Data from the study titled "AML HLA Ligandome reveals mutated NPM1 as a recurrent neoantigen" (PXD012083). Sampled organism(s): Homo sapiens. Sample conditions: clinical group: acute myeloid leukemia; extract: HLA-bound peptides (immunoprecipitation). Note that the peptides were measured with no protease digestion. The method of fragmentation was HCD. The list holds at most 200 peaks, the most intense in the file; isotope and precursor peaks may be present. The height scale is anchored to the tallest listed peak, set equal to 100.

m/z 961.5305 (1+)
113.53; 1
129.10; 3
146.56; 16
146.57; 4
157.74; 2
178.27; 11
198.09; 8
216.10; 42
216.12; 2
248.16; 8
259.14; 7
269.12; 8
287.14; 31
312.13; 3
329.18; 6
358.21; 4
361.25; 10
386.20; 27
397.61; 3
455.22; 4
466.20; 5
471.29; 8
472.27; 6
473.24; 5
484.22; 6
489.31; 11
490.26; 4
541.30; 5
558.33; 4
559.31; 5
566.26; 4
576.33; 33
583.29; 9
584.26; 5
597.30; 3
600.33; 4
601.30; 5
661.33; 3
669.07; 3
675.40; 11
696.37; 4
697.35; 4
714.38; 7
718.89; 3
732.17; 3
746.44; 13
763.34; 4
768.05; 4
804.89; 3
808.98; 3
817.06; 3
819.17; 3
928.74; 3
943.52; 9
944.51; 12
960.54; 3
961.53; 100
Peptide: NTAVSQLTK
Assignment confidence: very high, 99%
PTMs: none; Molecular formula: C40H72N12O15; Monoisotopic mass: 960.5240 Da; Error: -0.8 ppm; Bond coverage: 6 of 8; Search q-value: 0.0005; Source protein: Structural maintenance of chromosomes protein 4 (SMC4, Q9NTJ3); Observed mass: 960.523 Da; Residues whose order the peaks leave open: N1-T2, T8-K9
Fragment assignments: 129.10 [y1-18], 216.10 [b2], 248.16 [y2], 259.14 [a3], 287.14 [b3], 329.18 [internal SQL], 361.25 [y3], 386.20 [b4], 455.22 [b5-18], 471.29 [y4-18], 472.27 [y4-17], 473.24 [b5], 489.31 [y4], 558.33 [y5-18], 559.31 [y5-17], 576.33 [y5], 583.29 [b6-18], 584.26 [b6-17], 601.30 [b6], 675.40 [y6], 696.37 [b7-18], 697.35 [b7-17], 714.38 [b7], 746.44 [y7], 943.52 [precursor-18], 944.51 [precursor-17], 961.53 [precursor]